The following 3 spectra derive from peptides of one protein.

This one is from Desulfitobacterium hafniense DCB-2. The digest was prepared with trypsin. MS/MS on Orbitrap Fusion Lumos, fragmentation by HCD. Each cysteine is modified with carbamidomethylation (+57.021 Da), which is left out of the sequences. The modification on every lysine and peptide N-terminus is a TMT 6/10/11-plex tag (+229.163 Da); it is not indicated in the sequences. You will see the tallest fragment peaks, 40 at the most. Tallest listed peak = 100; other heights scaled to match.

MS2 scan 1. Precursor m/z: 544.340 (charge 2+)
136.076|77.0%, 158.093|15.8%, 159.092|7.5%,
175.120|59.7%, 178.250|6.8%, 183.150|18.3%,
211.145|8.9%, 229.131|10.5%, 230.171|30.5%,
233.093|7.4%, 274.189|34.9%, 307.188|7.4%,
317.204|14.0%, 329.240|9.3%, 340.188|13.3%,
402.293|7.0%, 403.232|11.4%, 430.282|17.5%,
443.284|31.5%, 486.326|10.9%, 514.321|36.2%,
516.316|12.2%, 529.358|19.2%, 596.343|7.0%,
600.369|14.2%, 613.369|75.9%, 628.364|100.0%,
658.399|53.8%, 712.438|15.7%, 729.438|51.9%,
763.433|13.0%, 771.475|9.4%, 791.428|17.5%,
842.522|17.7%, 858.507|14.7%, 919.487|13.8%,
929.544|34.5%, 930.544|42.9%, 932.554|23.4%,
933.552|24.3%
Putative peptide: SIVEALAR
How sure: near certain, 99%
Annotated peaks:
158.093	y1-NH3+
175.120	y1+
229.131	y2-NH3+
230.171	cleaved tag
317.204	b1+
402.293	a2+
529.358	b3+
658.399	b4+
729.438	b5+
771.475	y7+
842.522	b6+
Looks chimeric with: VGGANYQVPIEVR (3+, m/z 544.31): y2+ 274.189, y3+ 403.232, b3+ 443.284, b4+ 514.321, y4+ 516.316, y5+ 613.369, b5+ 628.364, y6+ 712.438, b6+ 791.428, b7+ 919.487

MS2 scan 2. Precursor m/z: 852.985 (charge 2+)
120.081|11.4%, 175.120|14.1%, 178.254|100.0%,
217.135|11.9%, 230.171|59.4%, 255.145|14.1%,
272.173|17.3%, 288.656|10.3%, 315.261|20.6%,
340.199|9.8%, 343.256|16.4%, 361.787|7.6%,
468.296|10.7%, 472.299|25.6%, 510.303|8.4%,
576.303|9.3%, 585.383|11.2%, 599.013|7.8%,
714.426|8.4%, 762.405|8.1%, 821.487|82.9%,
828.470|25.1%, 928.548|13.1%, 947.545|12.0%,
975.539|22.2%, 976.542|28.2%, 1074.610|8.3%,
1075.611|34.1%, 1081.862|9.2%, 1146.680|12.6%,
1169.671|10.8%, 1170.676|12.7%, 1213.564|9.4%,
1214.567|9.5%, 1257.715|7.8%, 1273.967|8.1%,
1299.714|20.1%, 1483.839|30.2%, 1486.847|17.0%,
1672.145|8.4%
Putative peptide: LELENFVVM(+15.99)IPR
How sure: near certain, 99%
Annotated peaks:
120.081	Imm-F
175.120	y1+
230.171	cleaved tag
255.145	y2-NH3+
272.173	y2+
315.261	a1+
343.256	b1+
468.296	y4-CH4SO+
472.299	b2+
585.383	b3+
714.426	b4+
828.470	b5+
947.545	a6+
975.539	b6+
1074.610	b7+
1169.671	y10-CH4SO+
1170.676	y10-CH4SO+ M+1

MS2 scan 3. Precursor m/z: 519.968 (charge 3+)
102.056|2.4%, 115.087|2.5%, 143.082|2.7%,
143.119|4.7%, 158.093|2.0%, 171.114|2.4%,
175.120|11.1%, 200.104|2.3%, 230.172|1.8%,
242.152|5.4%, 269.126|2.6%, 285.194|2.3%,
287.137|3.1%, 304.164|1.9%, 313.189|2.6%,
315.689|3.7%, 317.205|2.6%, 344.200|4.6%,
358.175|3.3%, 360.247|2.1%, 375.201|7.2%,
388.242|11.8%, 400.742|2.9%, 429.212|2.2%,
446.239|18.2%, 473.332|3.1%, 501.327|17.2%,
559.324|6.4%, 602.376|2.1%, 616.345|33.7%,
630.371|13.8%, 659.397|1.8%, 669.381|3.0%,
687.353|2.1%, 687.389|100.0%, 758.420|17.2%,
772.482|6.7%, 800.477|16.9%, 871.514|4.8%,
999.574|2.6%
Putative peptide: SALEGLAAGLAAER
How sure: near certain, 99%
Annotated peaks:
102.056	Imm-E
115.087	int. AA-CO
143.082	int. AA
143.119	int. GL-CO
158.093	y1-NH3+
171.114	int. GL
175.120	y1+
200.104	int. AAG
230.172	cleaved tag
242.152	int. GLA
287.137	y2-NH3+
304.164	y2+
313.189	int. GLAA
317.205	b1+
358.175	y3-NH3+
360.247	a2+
375.201	y3+
388.242	b2+
429.212	y4-NH3+
446.239	y4+
473.332	a3+
501.327	b3+
559.324	y5+
602.376	a4+
616.345	y6+
630.371	b4+
659.397	a5+
669.381	b5-H2O+
687.389	b5+
758.420	y8+
772.482	a6+
800.477	b6+
871.514	b7+
999.574	b9+

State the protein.
Transcriptional regulator, GntR family (Dhaf_0088, B8FY52).

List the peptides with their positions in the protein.
LELENFVVMIPR (62-73), SALEGLAAGLAAER (94-107), SIVEALAR (187-194).

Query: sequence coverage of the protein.
They cover 34 of 239 residues (14%).